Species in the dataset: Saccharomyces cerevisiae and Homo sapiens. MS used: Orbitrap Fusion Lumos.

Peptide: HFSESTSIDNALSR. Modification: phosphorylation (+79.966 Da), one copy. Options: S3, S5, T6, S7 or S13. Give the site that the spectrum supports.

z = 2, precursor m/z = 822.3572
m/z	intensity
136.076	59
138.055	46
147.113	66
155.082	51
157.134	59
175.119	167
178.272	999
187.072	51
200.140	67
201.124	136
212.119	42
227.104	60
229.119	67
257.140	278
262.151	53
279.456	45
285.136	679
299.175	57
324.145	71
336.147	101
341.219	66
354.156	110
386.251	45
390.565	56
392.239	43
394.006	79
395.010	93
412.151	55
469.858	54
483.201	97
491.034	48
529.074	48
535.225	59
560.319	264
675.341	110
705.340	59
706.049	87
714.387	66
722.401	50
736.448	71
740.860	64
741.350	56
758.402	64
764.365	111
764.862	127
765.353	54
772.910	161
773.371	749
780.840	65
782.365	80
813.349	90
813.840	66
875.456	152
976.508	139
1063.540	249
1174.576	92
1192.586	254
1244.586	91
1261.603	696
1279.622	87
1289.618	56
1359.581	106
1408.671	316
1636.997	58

Agreement with y10 at 1063.540 and y11 at 1192.586 is found for S3 but not for S5. y9 at 976.508, y10 at 1063.540 and y11 at 1192.586: consistent with S3, not with T6. With the modification on S3 there is a fit to y8 at 875.456, y10 at 1063.540 and y11 at 1192.586; with it on S7 there is not. HFS[+79.9663]ESTSIDNALSR, with S3 as the site.

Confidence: high, 99%
Identified fragments: 175.12 is y1; 262.15 is y2; 560.32 is y5; 675.34 is y6; 875.46 is y8; 976.51 is y9; 1063.54 is y10; 1192.59 is y11; 1359.58 is y12; 285.14 is b2; 1174.58 is y11-H2O; 1261.60 is y12-H3PO4; 1408.67 is y13-H3PO4; 354.16 is b3-H3PO4; 483.20 is b4-H3PO4; 257.14 is a2; 773.37 is p-H3PO4^2; 813.35 is p-H2O^2; 813.84 is p-NH3^2; 201.12 is internal-SI; 229.12 is internal-ID; 299.18 is internal-NAL